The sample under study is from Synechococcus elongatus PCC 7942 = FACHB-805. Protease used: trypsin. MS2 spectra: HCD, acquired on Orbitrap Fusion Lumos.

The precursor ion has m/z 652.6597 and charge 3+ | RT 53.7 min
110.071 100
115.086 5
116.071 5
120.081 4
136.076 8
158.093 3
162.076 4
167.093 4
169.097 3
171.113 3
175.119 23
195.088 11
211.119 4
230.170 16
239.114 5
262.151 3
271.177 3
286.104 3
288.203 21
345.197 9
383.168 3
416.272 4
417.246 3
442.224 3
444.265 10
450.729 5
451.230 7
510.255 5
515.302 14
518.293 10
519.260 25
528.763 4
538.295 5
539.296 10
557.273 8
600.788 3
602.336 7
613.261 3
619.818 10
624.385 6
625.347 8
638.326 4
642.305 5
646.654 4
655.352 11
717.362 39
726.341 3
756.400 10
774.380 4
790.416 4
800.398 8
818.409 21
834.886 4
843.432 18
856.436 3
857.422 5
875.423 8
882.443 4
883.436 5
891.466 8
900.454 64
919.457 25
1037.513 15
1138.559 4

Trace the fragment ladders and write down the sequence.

The precursor m/z of 652.6597 at charge 3+ translates to a neutral mass of 1954.957 Da.

Here is the y series, read from the C-terminus and starting from water plus a proton (19.018):
y1 175.119: +156.101 = R
y2 288.203: +113.084 = L/I
y3 417.246: +129.043 = E
y4 518.293: +101.047 = T
y5 655.352: +137.059 = H
y6 756.400: +101.048 = T
y7 843.432: +87.032 = S
y8 900.454: +57.022 = G
y9 1037.513: +137.059 = H
y10 1138.559: +101.046 = T
The gap from the last y ion to the whole peptide (MH+) is 817.41, which corresponds to a gap that this step does not resolve

b ions, from the N-terminus, starting at a proton (1.007):
b1 345.197: +344.190 = D with the terminal +229.16
b2 444.265: +99.068 = V
b3 515.302: +71.037 = A
b4 602.336: +87.034 = S
b5 717.362: +115.026 = D
b6 818.409: +101.047 = T
b7 919.457: +101.048 = T

This spectrum was matched to [TMT6plex]-DVASDTTHGSTHTELR, which has a computed mass of 1954.955 Da. The ladders do not distinguish L from I.

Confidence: 99%
Identified fragments:
- 110.071: Imm-H
- 900.454: y(8)
- 717.362: b(5)
- 919.457: b(7)
- 519.260: y(9)^2
- 175.119: y(1)
- 288.203: y(2)
- 818.409: b(6)
- 843.432: y(7)
- 230.170: whole tag
- 1037.513: y(9)
- 515.302: b(3)
- 655.352: y(5)
- 195.088: HG internal
- 518.293: y(4)
- 444.265: b(2)
- 756.400: y(6)
- 345.197: b(1)
- 800.398: b(6)-H2O
- 557.273: b(9)^2
- 891.466: a(7)
- 602.336: b(4)
- 239.114: TH internal
- 642.305: b(11)-H2O^2
- 450.729: y(8)^2
- 510.255: y(9)-H2O^2
- 646.654: p-H2O^3
- 416.272: a(2)
- 834.886: b(14)^2
- 638.326: y(5)-NH3
- 1138.559: y(10)
- 882.443: y(8)-H2O
- 211.119: TH-CO internal
- 167.093: HG-CO internal
- 528.763: b(8)^2
- 790.416: a(6)
- 171.113: VA internal
- 158.093: y(1)-NH3
- 417.246: y(3)
- 271.177: y(2)-NH3
- 600.788: b(10)^2
- 383.168: THGS internal